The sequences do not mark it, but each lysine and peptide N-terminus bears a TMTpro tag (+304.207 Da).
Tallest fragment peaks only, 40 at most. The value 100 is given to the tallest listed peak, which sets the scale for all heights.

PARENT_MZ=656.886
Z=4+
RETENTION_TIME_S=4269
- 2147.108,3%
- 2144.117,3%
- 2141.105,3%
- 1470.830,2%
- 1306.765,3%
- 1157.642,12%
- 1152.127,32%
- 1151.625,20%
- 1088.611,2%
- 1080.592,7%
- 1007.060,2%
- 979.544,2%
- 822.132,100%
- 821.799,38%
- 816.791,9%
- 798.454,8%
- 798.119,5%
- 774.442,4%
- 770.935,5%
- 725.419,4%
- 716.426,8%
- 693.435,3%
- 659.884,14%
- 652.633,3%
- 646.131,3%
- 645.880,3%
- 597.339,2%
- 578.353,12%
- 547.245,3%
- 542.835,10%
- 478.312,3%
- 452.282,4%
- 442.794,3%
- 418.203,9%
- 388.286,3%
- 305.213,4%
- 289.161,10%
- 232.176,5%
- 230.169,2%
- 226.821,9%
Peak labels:
y3 +GGR 289.161
y4 +E 418.203
y5 +E 547.245
y6 +K 979.544
y7 +T 1080.592
y8^2 +L 597.339
y9 +I 1306.765
y11^2 +AY 770.935
b1 +F 452.282
b2^2 +K 442.794
b3^2 +A 478.312
b4^2 +E 542.835
b5^2 +A 578.353
b6^2 +Y 659.884
b7^2 +I 716.426
b10^3 +LTK 693.435
precursor-17^4 652.633
cleaved tag 305.213
Likeliest peptide: FKAEAYILTKEEGGR
Conf.: very strong
Calculated mass: 2623.5155 Da
Organism: Bdellovibrio bacteriovorus
Precursor neutral mass: 2623.515 Da
Stretches of unproven order: G13-R15

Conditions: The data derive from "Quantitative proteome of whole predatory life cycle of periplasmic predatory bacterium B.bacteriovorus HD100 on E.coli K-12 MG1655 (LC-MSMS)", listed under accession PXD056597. Source organism: Bdellovibrio bacteriovorus HD100. Sample conditions: strain: HD100 and K-12 MG1655; material: cell pellet; genotype: wild type; medium: Ca/HEPES buffer. Peptides were produced with trypsin as the protease. Instrument = Orbitrap Fusion Lumos.